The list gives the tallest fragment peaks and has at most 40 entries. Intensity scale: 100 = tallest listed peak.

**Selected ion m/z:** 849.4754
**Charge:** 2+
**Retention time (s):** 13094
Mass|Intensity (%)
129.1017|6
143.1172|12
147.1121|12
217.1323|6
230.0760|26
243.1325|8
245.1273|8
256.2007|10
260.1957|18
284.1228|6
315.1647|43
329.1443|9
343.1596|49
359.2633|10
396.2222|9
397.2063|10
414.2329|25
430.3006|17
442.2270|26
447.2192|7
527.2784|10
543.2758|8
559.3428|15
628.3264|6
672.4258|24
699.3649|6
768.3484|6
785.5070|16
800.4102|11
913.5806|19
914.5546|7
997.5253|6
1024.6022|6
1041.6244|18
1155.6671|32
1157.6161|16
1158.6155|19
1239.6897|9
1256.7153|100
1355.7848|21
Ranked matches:
#1 GGDLVTNQQILEAVLK, probability 0.99
Calculated monoisotopic mass: 1696.9359 Da; Explained intensity: 73%; Backbone bonds with an ion: 12 of 15
Fragment matches: 129.1017 y1-H2O+ | 147.1121 y1+ | 230.0760 b3+ | 260.1957 y2+ | 315.1647 a4+ | 343.1596 b4+ | 359.2633 y3+ | 414.2329 a5+ | 430.3006 y4+ | 442.2270 b5+ | 543.2758 b6+ | 559.3428 y5+ | 672.4258 y6+ | 768.3484 b8-NH3+ | 785.5070 y7+ | 1024.6022 y9-NH3+ | 1041.6244 y9+ | 1155.6671 y10+ | 1239.6897 y11-NH3+ | 1256.7153 y11+ | 1355.7848 y12+
Likely co-fragmented peptide: IELSSATQSEINLPFITATPEGPK [z=3] - 243.1325 b2+ | 527.2784 y5+ | 628.3264 y6+ | 699.3649 y7+ | 800.4102 y8+ | 1157.6161 y11+

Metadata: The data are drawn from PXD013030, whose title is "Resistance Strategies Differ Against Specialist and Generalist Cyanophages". The sample: organism: Synechococcus; treatment: cyanophage infection. The enzyme used for digestion was trypsin. Instrument used: Q Exactive. Fragmentation used: HCD.